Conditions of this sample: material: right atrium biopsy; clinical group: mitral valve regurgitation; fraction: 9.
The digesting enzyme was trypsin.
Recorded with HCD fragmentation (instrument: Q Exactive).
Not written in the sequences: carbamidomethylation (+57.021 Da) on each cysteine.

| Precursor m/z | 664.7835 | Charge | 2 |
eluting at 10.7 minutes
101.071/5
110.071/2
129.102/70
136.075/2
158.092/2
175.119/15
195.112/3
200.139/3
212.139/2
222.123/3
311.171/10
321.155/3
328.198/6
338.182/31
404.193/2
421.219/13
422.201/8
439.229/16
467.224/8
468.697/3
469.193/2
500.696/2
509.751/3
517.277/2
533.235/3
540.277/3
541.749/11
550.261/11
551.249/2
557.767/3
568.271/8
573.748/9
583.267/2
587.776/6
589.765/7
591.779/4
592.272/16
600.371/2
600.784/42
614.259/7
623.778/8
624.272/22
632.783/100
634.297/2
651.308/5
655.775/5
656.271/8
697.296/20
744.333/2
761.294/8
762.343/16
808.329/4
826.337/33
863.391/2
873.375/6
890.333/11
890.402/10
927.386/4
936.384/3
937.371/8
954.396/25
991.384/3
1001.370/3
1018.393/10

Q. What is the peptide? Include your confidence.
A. [Gln->pyro-Glu]-QAKQEM[Oxidation]M[Oxidation]EYR 0.99

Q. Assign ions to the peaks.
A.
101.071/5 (immonium Q)
110.071/2 (n/a)
129.102/70 (n/a)
136.075/2 (immonium Y)
158.092/2 (y1-NH3)
175.119/15 (y1)
195.112/3 (n/a)
200.139/3 (n/a)
212.139/2 (n/a)
222.123/3 (n/a)
311.171/10 (b3)
321.155/3 (y2-NH3)
328.198/6 (int AKQ)
338.182/31 (y2)
404.193/2 (n/a)
421.219/13 (b4-H2O)
422.201/8 (b4-NH3)
439.229/16 (b4)
467.224/8 (y3)
468.697/3 (n/a)
469.193/2 (n/a)
500.696/2 (y7-H2O++)
509.751/3 (n/a)
517.277/2 (n/a)
533.235/3 (int KQEM[Oxidation])
540.277/3 (a5)
541.749/11 (y8-CH4SO++)
550.261/11 (b5-H2O)
551.249/2 (b5-NH3)
557.767/3 (n/a)
568.271/8 (b5)
573.748/9 (y8++)
583.267/2 (n/a)
587.776/6 (n/a)
589.765/7 (n/a)
591.779/4 (n/a)
592.272/16 (n/a)
600.371/2 (n/a)
600.784/42 (n/a)
614.259/7 (y4)
623.778/8 (n/a)
624.272/22 (n/a)
632.783/100 (precursor-CH4SO++)
634.297/2 (n/a)
651.308/5 (b6-CH4SO)
655.775/5 (precursor-H2O++)
656.271/8 (precursor-NH3++)
697.296/20 (b6-H2O)
744.333/2 (n/a)
761.294/8 (y5)
762.343/16 (n/a)
808.329/4 (n/a)
826.337/33 (y6-CH4SO)
863.391/2 (n/a)
873.375/6 (n/a)
890.333/11 (y6)
890.402/10 (n/a)
927.386/4 (b8-CH4SO)
936.384/3 (n/a)
937.371/8 (n/a)
954.396/25 (y7-CH4SO)
991.384/3 (b8)
1001.370/3 (y7-NH3)
1018.393/10 (y7)

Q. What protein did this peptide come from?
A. Desmin (DES, P17661), residues 316 to 325.

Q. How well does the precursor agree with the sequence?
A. Expected m/z 664.7841; deviation -0.9 ppm.